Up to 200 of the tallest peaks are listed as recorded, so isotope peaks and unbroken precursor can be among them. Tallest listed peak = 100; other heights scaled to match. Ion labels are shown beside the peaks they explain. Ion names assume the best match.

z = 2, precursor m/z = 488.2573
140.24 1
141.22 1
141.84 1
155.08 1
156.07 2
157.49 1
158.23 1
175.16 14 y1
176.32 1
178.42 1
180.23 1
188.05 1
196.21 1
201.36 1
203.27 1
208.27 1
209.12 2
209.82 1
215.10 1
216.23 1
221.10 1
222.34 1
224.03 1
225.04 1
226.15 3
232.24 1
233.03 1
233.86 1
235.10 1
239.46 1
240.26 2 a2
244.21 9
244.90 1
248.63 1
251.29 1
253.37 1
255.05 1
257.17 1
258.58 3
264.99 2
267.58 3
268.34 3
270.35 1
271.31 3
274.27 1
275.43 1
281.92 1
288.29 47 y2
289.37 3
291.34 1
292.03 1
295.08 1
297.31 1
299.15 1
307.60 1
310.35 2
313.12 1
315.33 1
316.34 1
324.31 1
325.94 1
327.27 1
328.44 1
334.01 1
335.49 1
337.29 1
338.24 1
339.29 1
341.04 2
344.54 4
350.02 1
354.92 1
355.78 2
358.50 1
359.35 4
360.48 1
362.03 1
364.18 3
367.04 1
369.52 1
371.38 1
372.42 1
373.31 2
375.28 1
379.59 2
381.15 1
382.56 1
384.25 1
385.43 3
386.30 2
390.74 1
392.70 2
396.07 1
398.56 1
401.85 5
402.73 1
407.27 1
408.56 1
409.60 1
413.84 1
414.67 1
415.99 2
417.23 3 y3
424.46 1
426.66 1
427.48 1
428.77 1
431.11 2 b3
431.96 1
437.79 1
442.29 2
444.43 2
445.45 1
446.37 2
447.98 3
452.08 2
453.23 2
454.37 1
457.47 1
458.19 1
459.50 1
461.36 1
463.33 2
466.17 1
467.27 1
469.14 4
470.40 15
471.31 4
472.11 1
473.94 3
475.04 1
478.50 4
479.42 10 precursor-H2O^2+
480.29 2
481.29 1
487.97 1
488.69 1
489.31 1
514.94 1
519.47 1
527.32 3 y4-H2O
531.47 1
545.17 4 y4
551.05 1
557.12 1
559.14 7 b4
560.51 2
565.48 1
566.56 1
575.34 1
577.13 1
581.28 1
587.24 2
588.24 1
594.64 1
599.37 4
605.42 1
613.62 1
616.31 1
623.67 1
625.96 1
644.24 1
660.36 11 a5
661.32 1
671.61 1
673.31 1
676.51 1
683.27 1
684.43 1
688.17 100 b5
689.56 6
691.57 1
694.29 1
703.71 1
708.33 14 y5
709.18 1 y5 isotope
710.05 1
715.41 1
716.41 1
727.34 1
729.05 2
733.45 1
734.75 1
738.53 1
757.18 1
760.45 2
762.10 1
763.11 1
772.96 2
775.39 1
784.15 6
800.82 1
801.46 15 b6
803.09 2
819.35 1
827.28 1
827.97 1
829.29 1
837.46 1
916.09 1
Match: (-17.03)-QRYQEIR (95%)
Modifications: cyclisation to pyroglutamate on the N-terminus | Bond coverage: 5 of 6 | Protein: Rhodanese-related sulfurtransferase (C8U37_10719, A0A2T5ILE6) | Organism: Trichococcus patagoniensis | Neutral mass: 974.500 Da | Stretches of unproven order: Q1-R2

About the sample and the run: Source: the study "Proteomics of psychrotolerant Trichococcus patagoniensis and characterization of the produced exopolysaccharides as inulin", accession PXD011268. The sample analysed here came from Trichococcus patagoniensis. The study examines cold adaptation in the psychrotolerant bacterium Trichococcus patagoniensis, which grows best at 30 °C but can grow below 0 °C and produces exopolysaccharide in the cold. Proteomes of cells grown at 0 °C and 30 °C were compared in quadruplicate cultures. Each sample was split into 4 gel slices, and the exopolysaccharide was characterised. Sample details: strain: DSM 18806T; material: cells; treatment: growth at 30 °C; extract: French press lysate, in-gel tryptic digest; fraction: gel slice d. The digesting enzyme was trypsin. Peptides were fragmented with CID and the spectra were recorded on LTQ Orbitrap. MS2 resolution: low (0.5 m/z tolerance).